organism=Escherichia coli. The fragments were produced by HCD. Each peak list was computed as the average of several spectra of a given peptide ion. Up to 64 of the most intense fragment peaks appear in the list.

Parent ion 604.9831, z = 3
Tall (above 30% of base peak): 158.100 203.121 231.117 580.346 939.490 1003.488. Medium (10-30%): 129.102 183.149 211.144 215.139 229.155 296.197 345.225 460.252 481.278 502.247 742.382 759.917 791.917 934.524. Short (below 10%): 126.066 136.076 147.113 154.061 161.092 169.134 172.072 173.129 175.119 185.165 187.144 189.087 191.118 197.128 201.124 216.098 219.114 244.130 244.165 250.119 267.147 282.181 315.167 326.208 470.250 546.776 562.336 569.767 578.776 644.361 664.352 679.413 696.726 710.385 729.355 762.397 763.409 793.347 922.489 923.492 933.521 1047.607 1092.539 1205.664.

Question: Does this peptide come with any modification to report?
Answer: Yes, specifically oxidation on H7 and oxidation on M11.

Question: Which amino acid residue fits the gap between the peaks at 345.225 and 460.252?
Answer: Observed difference: 115.027. Matching residue: aspartate (D). Residue mass: 115.027.

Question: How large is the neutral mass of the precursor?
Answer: With 1.00728 as the proton mass, (m/z − 1.00728) × 3 = 1811.927 Da.

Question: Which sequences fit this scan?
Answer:
- MVVTLIH(ox)PIAM(ox)DDGLR: almost certain

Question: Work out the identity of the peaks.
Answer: y1 = 175.12 | a2 = 203.12 | b2 = 231.12 | PIA internal = 282.18 | y3 = 345.23 | y4 = 460.25 | y9-CH4SO++ = 470.25 | TLIH(ox) internal = 481.28 | y9++ = 502.25 | y10-CH4SO++ = 546.78 | y10-H2O++ = 569.77 | y10++ = 578.78 | y13-CH4SO++ = 710.39 | y7-CH4SO = 729.36 | y13++ = 742.38 | y14-CH4SO++ = 759.92 | y14++ = 791.92 | y7 = 793.35 | y9-CH4SO = 939.49 | y9 = 1003.49 | y10-CH4SO = 1092.54

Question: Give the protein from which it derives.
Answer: Elongation factor Tu 2 (tufB, P0CE48), residues 359 to 374 (shared; other genes: 1).